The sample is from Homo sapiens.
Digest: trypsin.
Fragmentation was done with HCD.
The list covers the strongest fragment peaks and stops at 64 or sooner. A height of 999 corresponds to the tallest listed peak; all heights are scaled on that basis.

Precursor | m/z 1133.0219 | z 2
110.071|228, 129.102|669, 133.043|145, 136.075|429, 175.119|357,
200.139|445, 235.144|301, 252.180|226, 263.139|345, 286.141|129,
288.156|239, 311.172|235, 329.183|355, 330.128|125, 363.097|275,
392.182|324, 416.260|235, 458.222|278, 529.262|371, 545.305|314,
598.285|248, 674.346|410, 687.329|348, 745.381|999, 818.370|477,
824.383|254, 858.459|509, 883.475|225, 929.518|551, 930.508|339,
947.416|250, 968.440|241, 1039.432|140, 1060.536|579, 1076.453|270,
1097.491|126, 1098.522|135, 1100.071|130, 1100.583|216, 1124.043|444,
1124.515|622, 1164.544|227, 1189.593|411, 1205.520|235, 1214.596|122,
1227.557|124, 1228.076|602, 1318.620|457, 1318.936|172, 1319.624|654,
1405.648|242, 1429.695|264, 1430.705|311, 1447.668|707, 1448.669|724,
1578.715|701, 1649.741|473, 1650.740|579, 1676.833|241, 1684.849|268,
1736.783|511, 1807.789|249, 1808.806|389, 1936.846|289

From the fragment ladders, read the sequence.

From precursor m/z 1133.0219 and charge 2+, the neutral mass comes to 2264.029 Da.

Beginning at water plus a proton (19.018), read the y ions from the C-terminus:
y1 175.119: +156.101 = R
y3 416.260: +241.141 = perhaps L/I + Q (order unknown)
y4 545.305: +129.045 = E
y5 674.346: +129.041 = E
y6 745.381: +71.035 = A
y7 858.459: +113.078 = L/I
y9 1060.536: +202.077 = perhaps A + M, or D + S, or T + T (order unknown)
y10 1189.593: +129.057 = E
y11 1318.620: +129.027 = E
y12 1447.668: +129.048 = E
y13 1578.715: +131.047 = M
y14 1649.741: +71.026 = A
y15 1736.783: +87.042 = S
y17 1936.846: +200.063 = perhaps A + E (order unknown)
Delta mass, final y ion to intact peptide (MH+): 328.19 = a gap, not read here

Reading the b ions from the N-terminus, with a proton (1.007) as the start:
b2 200.139: +199.132 = perhaps A + K (order unknown)
b3 329.183: +129.044 = E
b4 458.222: +129.039 = E
b5 529.262: +71.040 = A
b7 687.329: +158.067 = perhaps A + S, or G + T (order unknown)
b8 818.370: +131.041 = M
b9 947.416: +129.046 = E
b10 1076.453: +129.037 = E

Result: [199.132]EEASAMEEE[202.077]LAEE[241.141]R, incomplete where a mass is shown. L is written for L/I.

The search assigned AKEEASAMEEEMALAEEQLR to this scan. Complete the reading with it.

- AK: calculated 199.132, observed 199.132
- MA: calculated 202.078, observed 202.077
- QL: calculated 241.143, observed 241.141
Calculated mass 2264.030 Da; observed 2264.029 Da.

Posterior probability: 0.99
Annotated peaks:
175.119	y1
200.139	b2
311.172	b3-H2O
329.183	b3
330.128	int(EEA)
416.260	y3
458.222	b4
529.262	b5
545.305	y4
598.285	b6-H2O
674.346	y5
687.329	b7
745.381	y6
818.370	b8
858.459	y7
929.518	y8
947.416	b9
1060.536	y9
1076.453	b10
1097.491	y19++
1124.515	precursor-NH3++
1189.593	y10
1205.520	b11
1318.620	y11
1319.624	y11 isotope
1447.668	y12
1448.669	y12 isotope
1578.715	y13
1649.741	y14
1650.740	y14 isotope
1736.783	y15
1807.789	y16
1808.806	y16 isotope
1936.846	y17